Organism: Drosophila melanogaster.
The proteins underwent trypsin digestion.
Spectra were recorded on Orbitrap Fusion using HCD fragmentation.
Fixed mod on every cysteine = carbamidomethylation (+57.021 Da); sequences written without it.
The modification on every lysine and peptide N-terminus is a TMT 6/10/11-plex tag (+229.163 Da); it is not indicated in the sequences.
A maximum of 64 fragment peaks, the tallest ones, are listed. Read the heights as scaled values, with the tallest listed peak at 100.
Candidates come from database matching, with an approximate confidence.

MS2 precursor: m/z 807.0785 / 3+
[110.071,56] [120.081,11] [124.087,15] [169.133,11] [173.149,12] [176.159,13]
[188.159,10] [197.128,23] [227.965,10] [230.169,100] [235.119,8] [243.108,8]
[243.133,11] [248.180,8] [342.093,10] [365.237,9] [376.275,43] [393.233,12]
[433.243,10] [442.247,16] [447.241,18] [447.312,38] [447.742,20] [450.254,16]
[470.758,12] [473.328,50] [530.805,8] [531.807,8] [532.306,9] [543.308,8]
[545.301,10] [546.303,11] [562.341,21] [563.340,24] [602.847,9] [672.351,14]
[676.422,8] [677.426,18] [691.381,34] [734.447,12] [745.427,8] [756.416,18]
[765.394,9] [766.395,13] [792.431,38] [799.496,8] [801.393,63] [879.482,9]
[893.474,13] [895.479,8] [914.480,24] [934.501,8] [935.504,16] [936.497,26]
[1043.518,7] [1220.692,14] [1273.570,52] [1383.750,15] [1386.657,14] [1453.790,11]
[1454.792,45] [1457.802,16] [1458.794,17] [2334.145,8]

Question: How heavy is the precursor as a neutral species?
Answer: 2418.214 Da, i.e. (m/z − 1.00728) × 3.

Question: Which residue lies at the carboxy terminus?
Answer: The residue is lysine (K).

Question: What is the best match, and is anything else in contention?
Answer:
1) AQNEELEDDLQLTEDAK - 0.99

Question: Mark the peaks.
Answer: 230.169 (cleaved tag) | 376.275 (y_1) | 447.312 (y_2) | 543.308 (b_3) | 562.341 (y_3) | 672.351 (b_4) | 691.381 (y_4) | 792.431 (y_5) | 801.393 (b_5) | 914.480 (b_6) | 1043.518 (b_7) | 1273.570 (b_9) | 1386.657 (b_10)

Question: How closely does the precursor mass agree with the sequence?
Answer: With a calculated m/z of 807.0795, the error comes to -1.3 ppm.